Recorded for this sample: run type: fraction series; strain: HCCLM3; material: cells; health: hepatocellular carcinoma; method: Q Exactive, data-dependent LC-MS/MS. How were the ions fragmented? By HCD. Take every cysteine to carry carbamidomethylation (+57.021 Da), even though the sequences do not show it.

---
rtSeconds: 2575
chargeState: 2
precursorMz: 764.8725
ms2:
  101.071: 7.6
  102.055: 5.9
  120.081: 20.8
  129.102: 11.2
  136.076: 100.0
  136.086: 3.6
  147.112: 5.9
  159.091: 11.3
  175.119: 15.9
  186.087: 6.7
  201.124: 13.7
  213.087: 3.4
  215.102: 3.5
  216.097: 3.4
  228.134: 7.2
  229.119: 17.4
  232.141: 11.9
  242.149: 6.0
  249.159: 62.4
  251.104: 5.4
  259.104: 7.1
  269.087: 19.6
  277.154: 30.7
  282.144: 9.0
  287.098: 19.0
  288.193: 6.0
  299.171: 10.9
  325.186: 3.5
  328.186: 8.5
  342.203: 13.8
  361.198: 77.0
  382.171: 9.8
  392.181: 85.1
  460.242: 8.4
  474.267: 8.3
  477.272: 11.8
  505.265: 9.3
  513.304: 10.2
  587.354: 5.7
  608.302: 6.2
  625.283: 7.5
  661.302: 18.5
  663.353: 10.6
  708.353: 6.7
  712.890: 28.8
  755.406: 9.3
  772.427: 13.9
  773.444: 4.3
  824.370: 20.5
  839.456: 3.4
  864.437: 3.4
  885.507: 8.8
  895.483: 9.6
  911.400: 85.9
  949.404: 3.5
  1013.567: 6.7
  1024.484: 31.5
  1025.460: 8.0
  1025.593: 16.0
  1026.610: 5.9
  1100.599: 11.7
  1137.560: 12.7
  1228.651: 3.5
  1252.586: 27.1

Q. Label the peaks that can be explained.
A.
y1	175.12
y2	361.20
y5	661.30
y6	824.37
y7	911.40
y8	1024.48
y9	1137.56
y10	1252.59
b2	277.15
b3	392.18
b4	505.27
a2	249.16
a4	477.27
internal IS	201.12
internal LD	229.12
internal SY	251.10
internal LDL	342.20
Q immonium	101.07
Y immonium	136.08
W immonium	159.09

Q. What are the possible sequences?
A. YLDLISYGQDWR, 99%
Likely co-fragmented peptide: QGLQSQIAQVLEGR (2+), giving b2 186.09, y2 232.14, b3 299.17, y4 474.27, b7 755.41, y7 772.43, y9 1013.57, y10 1100.60